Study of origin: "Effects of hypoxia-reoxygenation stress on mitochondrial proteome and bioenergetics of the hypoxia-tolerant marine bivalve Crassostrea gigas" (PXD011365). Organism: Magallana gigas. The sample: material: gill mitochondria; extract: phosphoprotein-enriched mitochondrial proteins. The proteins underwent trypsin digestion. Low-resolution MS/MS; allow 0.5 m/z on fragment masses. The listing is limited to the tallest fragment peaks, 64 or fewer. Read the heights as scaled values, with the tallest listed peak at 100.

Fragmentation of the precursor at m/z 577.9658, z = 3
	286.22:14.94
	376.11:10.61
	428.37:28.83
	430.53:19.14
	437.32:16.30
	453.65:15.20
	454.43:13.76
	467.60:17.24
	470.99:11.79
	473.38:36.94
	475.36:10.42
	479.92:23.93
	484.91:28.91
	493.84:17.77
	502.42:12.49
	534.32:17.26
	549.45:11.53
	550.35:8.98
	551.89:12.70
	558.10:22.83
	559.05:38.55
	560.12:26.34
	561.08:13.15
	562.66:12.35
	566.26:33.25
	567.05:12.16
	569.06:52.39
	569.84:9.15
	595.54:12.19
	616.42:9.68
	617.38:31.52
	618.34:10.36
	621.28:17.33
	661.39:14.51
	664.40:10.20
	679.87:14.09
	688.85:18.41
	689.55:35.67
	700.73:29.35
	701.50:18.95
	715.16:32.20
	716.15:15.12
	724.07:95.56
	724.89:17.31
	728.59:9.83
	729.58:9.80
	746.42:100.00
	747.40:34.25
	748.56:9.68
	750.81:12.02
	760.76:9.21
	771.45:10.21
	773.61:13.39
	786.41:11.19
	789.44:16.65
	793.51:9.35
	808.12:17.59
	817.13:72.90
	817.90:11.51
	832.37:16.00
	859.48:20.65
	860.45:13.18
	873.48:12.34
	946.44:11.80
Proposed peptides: {"VWKENESIEDLIEK": "confident"}
Modified residues: none
Molecular formula: C77H122N18O27
Backbone bonds with an ion: 9 of 13
Precursor neutral mass: 1730.876 Da
Stretches of unproven order: K3-E4, N5-E6, L11-E13
Identified fragments: {"502.42": "y4+", "617.38": "y5+", "746.42": "y6+", "859.48": "y7+", "430.53": "y7++", "946.44": "y8+", "595.54": "y10++", "724.07": "y12++", "817.13": "y13++", "286.22": "b2+", "786.41": "b6+", "873.48": "b7+", "437.32": "b7++", "493.84": "b8++", "793.51": "b13++", "618.34": "y5+ isotope", "747.40": "y6+ isotope", "860.45": "y7+ isotope"}